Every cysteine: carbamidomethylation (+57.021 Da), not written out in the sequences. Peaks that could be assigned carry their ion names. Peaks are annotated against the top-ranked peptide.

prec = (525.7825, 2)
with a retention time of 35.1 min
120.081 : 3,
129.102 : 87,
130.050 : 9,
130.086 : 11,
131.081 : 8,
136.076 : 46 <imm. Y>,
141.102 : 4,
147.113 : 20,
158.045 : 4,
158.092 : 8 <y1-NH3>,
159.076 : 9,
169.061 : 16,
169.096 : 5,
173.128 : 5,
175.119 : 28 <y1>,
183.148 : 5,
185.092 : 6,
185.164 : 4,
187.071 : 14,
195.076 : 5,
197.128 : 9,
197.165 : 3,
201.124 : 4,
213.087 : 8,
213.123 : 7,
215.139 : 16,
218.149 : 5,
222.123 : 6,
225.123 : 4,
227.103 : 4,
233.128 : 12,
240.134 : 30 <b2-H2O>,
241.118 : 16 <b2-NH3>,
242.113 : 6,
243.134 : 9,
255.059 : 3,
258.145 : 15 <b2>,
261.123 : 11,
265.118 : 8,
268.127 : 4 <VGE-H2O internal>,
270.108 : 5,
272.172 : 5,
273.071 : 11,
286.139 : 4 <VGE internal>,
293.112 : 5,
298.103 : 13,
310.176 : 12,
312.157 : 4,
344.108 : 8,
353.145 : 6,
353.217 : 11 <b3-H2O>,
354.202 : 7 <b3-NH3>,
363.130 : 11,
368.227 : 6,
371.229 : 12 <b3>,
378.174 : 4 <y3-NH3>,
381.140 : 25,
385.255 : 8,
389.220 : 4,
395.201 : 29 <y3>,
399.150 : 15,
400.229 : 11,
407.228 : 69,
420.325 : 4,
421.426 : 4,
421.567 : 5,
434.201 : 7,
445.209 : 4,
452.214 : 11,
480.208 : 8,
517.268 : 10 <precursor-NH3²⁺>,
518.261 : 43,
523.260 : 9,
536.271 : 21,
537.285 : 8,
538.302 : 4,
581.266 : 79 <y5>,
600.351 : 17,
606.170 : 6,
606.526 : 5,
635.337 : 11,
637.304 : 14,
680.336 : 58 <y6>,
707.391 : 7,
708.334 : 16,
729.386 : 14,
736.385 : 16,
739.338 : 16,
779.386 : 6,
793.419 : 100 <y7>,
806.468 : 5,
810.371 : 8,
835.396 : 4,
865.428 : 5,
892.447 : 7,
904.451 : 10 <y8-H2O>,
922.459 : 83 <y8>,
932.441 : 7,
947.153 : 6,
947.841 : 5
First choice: KELVGEYGR
Estimated probability: 0.99
Mods: none
Formula: C46H75N13O15
Mass error: -0.1 ppm
Matched intensity: 39%
Bond coverage: 6 of 8
Protein: Patatin-like phospholipase domain-containing protein 6 (PNPLA6, Q8IY17)
Order taken from the database: G5-E6, Y7-G8

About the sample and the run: The sample originates from Homo sapiens. Experimental condition: strain: HEK 293 Jump In T-REx; material: cells; genotype: overexpression of strep-HA-tagged SLC15A3; treatment: doxycycline induction; dose: 1 µg/mL doxycycline; time: 24 h induction; medium: high-glucose DMEM with 10% FBS; extract: StrepTactin affinity purification. The digesting enzyme was trypsin. The measurements used Q Exactive as the mass spectrometer and HCD for fragmentation.